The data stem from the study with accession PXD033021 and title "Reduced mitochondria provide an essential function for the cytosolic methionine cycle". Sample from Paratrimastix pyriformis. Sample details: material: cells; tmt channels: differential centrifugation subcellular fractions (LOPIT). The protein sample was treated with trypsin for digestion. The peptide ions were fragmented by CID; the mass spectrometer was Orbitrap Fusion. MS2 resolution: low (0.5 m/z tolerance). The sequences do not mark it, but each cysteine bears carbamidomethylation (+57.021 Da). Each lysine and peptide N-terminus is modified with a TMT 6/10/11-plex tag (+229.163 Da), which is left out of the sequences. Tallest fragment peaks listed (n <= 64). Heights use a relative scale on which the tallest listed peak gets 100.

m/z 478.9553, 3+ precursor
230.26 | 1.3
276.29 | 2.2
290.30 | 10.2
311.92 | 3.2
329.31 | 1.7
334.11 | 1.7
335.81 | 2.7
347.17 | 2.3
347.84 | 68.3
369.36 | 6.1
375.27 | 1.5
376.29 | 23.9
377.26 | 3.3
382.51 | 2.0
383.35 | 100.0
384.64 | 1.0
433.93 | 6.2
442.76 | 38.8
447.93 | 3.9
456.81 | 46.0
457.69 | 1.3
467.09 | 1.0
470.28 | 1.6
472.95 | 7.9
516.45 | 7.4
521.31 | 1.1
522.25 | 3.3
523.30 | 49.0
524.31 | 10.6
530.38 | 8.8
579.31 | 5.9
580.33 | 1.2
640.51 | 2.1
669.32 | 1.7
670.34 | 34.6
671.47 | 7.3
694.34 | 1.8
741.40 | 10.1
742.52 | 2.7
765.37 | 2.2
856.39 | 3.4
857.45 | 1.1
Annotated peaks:
290.30	b3 2+
335.81	y3 2+
347.84	b4 2+
376.29	y1
377.26	y1 iso1
383.35	b5 2+
456.81	b6 2+
472.95	precursor-H2O 3+
523.30	y2
524.31	y2 iso1
530.38	b7 2+
579.31	b3
580.33	b3 iso1
670.34	y3
671.47	y3 iso1
694.34	b4
741.40	y4
742.52	y4 iso1
765.37	b5
856.39	y5
857.45	y5 iso1
Rank 1: VLHDAFFK (prob. 0.99)
Elemental formula: C64[13C]8H109N13[15N]2O15
Precursor mass error: +0.3 ppm
Matched intensity: 81%
Source protein: Splicing factor 3B subunit 2 (PAPYR_4413, A0ABQ8UMZ3)
Location: 220-227
Measured neutral mass: 1433.844 Da
Order taken from the database: V1-H3